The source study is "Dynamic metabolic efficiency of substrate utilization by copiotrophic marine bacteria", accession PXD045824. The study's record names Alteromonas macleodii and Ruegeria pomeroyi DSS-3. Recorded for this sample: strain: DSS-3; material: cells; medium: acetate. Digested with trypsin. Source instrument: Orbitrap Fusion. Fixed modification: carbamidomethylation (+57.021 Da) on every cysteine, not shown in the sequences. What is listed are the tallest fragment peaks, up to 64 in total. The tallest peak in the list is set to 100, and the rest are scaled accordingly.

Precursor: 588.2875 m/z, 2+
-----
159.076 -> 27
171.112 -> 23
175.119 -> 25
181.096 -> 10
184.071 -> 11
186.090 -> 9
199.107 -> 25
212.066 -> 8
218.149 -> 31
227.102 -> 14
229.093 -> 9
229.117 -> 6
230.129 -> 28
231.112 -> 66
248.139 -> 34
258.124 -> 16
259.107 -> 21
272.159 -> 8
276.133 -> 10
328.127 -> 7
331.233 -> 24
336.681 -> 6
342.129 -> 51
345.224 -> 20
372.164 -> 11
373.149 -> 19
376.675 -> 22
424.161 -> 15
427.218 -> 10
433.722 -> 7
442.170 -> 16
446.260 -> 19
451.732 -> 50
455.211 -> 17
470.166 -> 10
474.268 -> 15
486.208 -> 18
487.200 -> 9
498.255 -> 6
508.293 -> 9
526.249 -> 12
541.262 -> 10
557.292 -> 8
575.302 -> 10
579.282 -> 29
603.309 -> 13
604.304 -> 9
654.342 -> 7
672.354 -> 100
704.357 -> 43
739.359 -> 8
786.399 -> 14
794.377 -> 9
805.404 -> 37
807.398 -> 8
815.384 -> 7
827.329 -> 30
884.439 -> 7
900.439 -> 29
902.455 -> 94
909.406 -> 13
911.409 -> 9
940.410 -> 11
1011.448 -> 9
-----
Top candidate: QFNNPEDLAK - almost certain, 99%
Modified residues: none
Calculated mass: 1174.5619 Da
Bond coverage: 7 of 9
Observed mass: 1174.560 Da
Residues whose order the peaks leave open: Q1-F2, A9-K10
Labelled peaks:
218.149,y2
248.139,a2
258.124,b2-H2O
259.107,b2-NH3
276.133,b2
331.233,y3
336.681,y6^2
342.129,internal PED
372.164,b3-H2O
373.149,b3-NH3
446.260,y4
455.211,internal PEDL
486.208,b4-H2O
526.249,internal PEDLA
557.292,y5-H2O
575.302,y5
579.282,p-H2O^2
654.342,y6-H2O
672.354,y6
786.399,y7
827.329,b7-H2O
900.439,y8
940.410,b8-H2O
1011.448,b9-H2O
Probable second peptide in the scan: TGLPTTEEGLR, 2+, precursor 587.31. Ions: b2 159.076, y1 175.119, b3 272.159, y3 345.224, y4 474.268, y5 603.309, y6 704.357, y7 805.404, y8 902.455